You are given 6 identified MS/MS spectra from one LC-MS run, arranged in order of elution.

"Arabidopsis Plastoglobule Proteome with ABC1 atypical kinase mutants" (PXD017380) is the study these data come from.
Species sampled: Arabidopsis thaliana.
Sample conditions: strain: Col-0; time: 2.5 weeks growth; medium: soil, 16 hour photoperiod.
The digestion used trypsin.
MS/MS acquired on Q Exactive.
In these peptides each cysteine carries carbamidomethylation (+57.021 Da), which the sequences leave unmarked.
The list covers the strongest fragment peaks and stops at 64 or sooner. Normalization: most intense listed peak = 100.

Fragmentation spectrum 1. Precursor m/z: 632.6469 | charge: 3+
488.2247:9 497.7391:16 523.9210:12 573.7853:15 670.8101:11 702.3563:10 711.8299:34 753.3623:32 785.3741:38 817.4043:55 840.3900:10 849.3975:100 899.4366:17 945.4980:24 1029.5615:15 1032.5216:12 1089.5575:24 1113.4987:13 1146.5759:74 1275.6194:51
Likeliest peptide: VVGAFM(+15.99)EGGSGDENKALAK
How sure: highly likely
Molecular formula: C80H130N22O29S
Interpreted peaks: y17^2 (849.40), y12 (1146.58), y13 (1275.62), y15^2 (785.37), y14^2 (711.83), y15-64^2 (753.36), y9 (945.50), y11 (1089.56), y12^2 (573.79), y10 (1032.52), y17-18^2 (840.39)

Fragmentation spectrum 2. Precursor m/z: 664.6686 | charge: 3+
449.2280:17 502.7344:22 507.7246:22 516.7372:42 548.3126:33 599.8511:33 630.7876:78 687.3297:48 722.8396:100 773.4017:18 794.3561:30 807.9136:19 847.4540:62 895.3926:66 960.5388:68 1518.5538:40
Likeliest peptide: RSYSGNETHLDLAVASGSK
How sure: highly likely
Molecular formula: C83H134N26O31
Interpreted peaks: b13^2 (722.84), b11^2 (630.79), y10 (960.54), b8 (895.39), y9 (847.45), b12^2 (687.33), b9^2 (516.74), y6 (548.31), b7 (794.36), b9-18^2 (507.72), y5 (449.23)

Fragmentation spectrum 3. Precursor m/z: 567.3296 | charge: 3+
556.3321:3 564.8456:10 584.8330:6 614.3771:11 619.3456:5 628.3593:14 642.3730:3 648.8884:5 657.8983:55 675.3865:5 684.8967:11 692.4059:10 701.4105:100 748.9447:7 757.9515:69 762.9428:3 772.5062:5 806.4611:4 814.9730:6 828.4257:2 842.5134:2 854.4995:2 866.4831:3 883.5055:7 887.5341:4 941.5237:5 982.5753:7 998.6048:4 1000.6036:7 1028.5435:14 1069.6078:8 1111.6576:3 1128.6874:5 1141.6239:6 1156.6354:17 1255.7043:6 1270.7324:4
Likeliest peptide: ANLSSVQIDRELKVK
How sure: almost certain
Molecular formula: C73H130N22O24
Interpreted peaks: y12^2 (701.41), y13^2 (757.95), y11^2 (657.90), y10^2 (614.38), y12-18^2 (692.41), y9^2 (564.85), y13-18^2 (748.94), y14^2 (814.97), y9 (1128.69), y6 (772.51), y11-18^2 (648.89), y7 (887.53), y14-17^2 (806.46), y9-17^2 (556.33), y9-17 (1111.66)

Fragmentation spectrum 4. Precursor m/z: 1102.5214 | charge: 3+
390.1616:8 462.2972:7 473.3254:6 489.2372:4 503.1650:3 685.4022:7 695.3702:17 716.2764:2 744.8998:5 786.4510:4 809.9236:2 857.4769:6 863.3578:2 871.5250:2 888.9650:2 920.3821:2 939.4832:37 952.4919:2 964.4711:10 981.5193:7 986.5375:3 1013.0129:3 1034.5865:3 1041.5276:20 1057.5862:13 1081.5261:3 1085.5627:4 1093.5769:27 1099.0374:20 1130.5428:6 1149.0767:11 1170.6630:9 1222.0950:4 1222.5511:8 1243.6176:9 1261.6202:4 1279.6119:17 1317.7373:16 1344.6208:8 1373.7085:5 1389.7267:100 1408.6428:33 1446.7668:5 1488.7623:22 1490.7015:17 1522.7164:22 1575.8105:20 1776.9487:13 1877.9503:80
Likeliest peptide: YVGGIEEDM(+15.99)VDGFPYEVPEEYRNMPLLK
How sure: highly likely
Molecular formula: C149H221N33O48S2
Interpreted peaks: y11 (1389.73), y15 (1877.95), y15^2 (939.48), y23^2 (1408.64), y17^2 (1041.53), y18^2 (1099.04), y11^2 (695.37), y21^2 (1279.61), y12^2 (744.90), int(PYEV) (489.24), y20^2 (1222.10), y16^2 (1013.01), y8 (1034.59), y7 (871.53)

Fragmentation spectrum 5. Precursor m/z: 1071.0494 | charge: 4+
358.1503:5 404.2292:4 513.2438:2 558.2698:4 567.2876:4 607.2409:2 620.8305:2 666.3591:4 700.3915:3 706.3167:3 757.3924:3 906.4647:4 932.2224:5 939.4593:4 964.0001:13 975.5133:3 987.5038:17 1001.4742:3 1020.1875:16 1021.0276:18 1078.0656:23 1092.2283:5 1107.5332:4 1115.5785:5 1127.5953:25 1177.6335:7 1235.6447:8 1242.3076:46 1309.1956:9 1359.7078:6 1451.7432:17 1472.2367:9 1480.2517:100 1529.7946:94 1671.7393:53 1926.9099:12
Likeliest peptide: TVWGNPANVANVVGGETFDVVLDNNGKDLDTVRPVVDWAK
How sure: highly likely
Molecular formula: C190H294N52O61
Interpreted peaks: y27^2 (1480.25), y28^2 (1529.79), y20^2 (1127.60), y19^2 (1078.07), y26^2 (1451.74), y28^3 (1020.19), y17^2 (964.00), int(WGN) (358.15), b9 (939.46), y3 (404.23), int(PANVAN) (567.29), b11-17 (1107.53), b5 (558.27), y13^2 (757.39)

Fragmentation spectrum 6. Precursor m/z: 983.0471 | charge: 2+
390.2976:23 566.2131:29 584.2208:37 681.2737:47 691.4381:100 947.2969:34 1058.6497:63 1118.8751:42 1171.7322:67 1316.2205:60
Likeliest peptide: (-17.03)-QLEDDPLLETLDKVILK
How sure: highly likely
Molecular formula: C89H149N19O30
Interpreted peaks: y12^2 (691.44), y10 (1171.73), y9 (1058.65), b6 (681.27), b5 (584.22), b5-18 (566.21)